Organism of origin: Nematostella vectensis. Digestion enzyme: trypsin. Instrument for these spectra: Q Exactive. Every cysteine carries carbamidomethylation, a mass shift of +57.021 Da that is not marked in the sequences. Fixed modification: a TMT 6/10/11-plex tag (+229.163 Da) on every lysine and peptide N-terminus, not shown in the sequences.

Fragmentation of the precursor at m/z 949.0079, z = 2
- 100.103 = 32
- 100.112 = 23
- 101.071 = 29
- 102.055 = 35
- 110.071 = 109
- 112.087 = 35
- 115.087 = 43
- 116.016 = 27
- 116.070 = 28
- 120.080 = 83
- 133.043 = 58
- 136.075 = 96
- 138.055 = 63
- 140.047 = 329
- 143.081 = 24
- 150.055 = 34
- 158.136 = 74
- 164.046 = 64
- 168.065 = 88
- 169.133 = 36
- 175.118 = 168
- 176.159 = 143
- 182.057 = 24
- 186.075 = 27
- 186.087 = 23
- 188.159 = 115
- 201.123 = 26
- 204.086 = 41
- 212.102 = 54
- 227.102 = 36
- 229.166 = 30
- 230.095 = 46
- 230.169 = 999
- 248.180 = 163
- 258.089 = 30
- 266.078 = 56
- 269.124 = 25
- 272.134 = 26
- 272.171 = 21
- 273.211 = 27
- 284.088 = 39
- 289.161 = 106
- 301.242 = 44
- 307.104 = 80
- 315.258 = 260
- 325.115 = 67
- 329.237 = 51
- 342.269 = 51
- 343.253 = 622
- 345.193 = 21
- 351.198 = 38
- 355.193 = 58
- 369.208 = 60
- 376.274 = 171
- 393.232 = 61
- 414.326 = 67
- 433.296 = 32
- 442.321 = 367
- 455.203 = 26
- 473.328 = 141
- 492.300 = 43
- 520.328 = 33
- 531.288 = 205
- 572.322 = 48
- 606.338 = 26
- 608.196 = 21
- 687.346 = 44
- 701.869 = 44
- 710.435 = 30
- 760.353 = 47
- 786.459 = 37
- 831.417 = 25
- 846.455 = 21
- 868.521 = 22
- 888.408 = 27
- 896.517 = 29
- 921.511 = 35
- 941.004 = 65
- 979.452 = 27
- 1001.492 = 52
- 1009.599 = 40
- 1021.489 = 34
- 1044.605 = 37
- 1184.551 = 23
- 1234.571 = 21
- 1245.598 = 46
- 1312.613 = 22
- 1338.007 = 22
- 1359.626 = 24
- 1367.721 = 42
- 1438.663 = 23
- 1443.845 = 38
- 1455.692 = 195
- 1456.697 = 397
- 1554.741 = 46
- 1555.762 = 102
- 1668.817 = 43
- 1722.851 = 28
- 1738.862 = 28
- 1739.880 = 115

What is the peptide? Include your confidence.
IVPNGWIQGGDIEGGR - near certain, 99%

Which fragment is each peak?
101.071 [imm. Q]; 102.055 [imm. E]; 112.087 [imm. R-NH3]; 175.118 [y1]; 230.169 [tag ion]; 269.124 [internal PNG]; 272.134 [y3-NH3]; 289.161 [y3]; 315.258 [a1]; 343.253 [b1]; 414.326 [a2]; 442.321 [b2]; 455.203 [internal PNGW]; 531.288 [y5]; 710.435 [b5]; 760.353 [y8]; 868.521 [a6]; 888.408 [y9]; 896.517 [b6]; 1001.492 [y10]; 1009.599 [b7]; 1438.663 [y14-NH3]; 1455.692 [y14]

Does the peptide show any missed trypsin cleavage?
No missed cleavages.

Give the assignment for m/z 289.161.
m/z 289.161: y3, the last 3 residues (GGR), charge 1+.